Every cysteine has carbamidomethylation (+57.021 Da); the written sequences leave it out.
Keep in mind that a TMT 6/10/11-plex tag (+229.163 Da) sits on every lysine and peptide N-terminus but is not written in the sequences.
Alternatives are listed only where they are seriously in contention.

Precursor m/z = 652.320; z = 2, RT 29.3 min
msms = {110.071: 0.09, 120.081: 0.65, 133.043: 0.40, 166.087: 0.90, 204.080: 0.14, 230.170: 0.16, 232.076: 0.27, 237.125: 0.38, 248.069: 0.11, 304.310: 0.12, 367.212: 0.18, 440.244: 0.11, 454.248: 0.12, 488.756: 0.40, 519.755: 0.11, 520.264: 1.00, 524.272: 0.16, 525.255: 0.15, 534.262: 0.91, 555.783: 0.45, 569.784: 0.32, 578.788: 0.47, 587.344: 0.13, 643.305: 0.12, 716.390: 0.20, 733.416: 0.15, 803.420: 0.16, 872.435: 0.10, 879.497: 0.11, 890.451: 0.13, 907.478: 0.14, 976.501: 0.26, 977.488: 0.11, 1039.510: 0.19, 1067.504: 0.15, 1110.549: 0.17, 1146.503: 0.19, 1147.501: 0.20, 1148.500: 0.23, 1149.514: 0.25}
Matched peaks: {"120.08": "imm F", "133.04": "imm C(cam)", "166.09": "y1", "204.08": "int. CA-28", "230.17": "intact tag", "232.08": "int. CA", "237.13": "y2", "248.07": "int. SC", "367.21": "b4(2+)", "454.25": "b6(2+)", "525.26": "b7-18(2+)", "534.26": "b7(2+)", "569.78": "b8(2+)", "587.34": "b3-17", "643.31": "precursor-18(2+)", "716.39": "b4-17", "733.42": "b4", "803.42": "b5-17", "890.45": "b6-17", "907.48": "b6", "1067.50": "b7"}
Best candidate: RFAESSCAF
How sure: almost certain, 98%
Modifications: only the fixed ones | Elemental formula: C54[13C]4H87N14[15N]O17S | Calculated mass: 1302.6230 Da | Matched intensity: 55% | Backbone bonds with an ion: 4 of 8 | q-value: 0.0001 | Source protein: Somatotropin (Gh1, P01244) | Residues: 208-216 | Taxon: Rattus norvegicus | Observed mass: 1302.625 Da

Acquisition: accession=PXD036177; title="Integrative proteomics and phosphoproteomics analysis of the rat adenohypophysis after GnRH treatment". Sample source (organism): Rattus norvegicus. Adenohypophysis lysed in 8 M urea, reduced, alkylated, trypsin digested, TMT labelled, high-pH reverse-phase fractionated, IMAC phosphopeptide enrichment; EASY-nLC 1200 nanoLC coupled to Q Exactive HF-X, DDA, MaxQuant. The sample: material: adenohypophysis; multiplexed conditions: negative control and GnRH (gonadorelin) treated. Digestion enzyme: trypsin. These are HCD spectra.